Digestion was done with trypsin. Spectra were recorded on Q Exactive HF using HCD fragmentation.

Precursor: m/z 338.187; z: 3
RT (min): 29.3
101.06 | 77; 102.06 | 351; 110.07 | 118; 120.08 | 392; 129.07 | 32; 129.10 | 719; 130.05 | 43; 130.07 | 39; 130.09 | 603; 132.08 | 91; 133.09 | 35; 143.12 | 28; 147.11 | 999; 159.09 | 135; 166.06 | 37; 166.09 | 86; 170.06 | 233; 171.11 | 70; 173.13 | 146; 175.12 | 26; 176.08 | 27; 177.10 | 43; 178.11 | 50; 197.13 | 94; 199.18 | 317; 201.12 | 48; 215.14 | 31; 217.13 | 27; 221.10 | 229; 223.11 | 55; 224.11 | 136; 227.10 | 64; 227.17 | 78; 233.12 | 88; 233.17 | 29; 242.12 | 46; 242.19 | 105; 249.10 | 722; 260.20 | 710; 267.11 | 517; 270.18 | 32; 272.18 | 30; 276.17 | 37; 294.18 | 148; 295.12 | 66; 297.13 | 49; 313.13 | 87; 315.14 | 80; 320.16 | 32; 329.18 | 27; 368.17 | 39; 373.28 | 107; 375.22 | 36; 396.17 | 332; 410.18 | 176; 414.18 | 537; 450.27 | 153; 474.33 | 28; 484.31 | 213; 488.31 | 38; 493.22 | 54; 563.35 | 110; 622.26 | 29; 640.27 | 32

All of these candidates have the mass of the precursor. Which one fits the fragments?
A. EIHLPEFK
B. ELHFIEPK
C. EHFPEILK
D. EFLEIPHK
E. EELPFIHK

C
b and y ions with a match: 2 for A, 1 for B, 6 for C, 1 for D and 1 for E.

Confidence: 98%
Fragment assignments: y1+ +K = 147.11, y2+ +L = 260.20, y3+ +I = 373.28, b2+ +EH = 267.11, b3+ +F = 414.18, b5+ +PE = 640.27, y1-H2O+ = 129.10, y1-NH3+ = 130.09, y2-H2O+ = 242.19, y4-H2O+ = 484.31, b2-H2O+ = 249.10, b3-H2O+ = 396.17, b4-H2O+ = 493.22, b5-H2O+ = 622.26, a1+ = 102.06, int. IL-CO = 199.18, int. PE = 227.10, int. IL = 227.17, H immonium = 110.07, F immonium = 120.08